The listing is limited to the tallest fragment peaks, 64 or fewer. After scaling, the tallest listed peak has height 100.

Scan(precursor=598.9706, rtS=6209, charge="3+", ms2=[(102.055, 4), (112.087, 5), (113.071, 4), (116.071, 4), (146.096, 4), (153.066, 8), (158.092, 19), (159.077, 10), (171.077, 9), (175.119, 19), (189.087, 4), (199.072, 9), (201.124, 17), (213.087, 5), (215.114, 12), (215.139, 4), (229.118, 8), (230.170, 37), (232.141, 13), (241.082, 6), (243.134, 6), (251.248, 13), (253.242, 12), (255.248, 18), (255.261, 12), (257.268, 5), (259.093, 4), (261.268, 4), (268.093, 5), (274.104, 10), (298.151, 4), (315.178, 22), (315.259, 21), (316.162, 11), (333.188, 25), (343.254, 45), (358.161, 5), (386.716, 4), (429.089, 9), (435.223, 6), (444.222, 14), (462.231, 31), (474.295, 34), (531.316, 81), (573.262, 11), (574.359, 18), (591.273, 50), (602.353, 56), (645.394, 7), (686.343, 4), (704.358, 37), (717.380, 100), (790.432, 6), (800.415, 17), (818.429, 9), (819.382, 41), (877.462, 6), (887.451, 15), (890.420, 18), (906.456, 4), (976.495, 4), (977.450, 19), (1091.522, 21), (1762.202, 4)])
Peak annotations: {"102.055": "immonium E", "112.087": "immonium R-NH3", "158.092": "y1-NH3", "159.077": "int SA", "171.077": "int TS-H2O", "175.119": "y1", "189.087": "int TS", "201.124": "int DL-CO", "215.114": "y2-NH3", "215.139": "int LE-CO", "229.118": "int DL", "230.170": "whole tag", "232.141": "y2", "241.082": "int EE-H2O", "243.134": "int LE", "259.093": "int EE", "274.104": "int SAD", "315.178": "y3-H2O", "315.259": "a1", "316.162": "y3-NH3", "333.188": "y3", "343.254": "b1", "358.161": "int DLE", "444.222": "y4-H2O", "462.231": "y4", "474.295": "b2", "531.316": "b3", "573.262": "y5-H2O", "574.359": "a4", "591.273": "y5", "602.353": "b4", "686.343": "y6-H2O", "704.358": "y6", "717.380": "b5", "790.432": "a6", "800.415": "b6-H2O", "818.429": "b6", "819.382": "y7", "887.451": "b7-H2O", "890.420": "y8", "976.495": "b8", "977.450": "y9", "1091.522": "b9"}
Plausible peptides:
#1 (+229.16)-IMGADTSADLEETGR 90%
Intensity explained: 86%; Bonds covered: 14 of 14; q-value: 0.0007; Order not fixed by the main ion series: none

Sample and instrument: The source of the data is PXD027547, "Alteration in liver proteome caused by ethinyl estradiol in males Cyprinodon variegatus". Sample organism: Cyprinodon variegatus. The sample: run type: fraction series; material: liver; sex: male; TMT mix: 5 ethinyl estradiol 100 ng/L pools and 5 solvent control (DMSO) pools; time: 7 days exposure. Enzymatic digestion was performed using trypsin. Source instrument: LTQ Orbitrap Elite.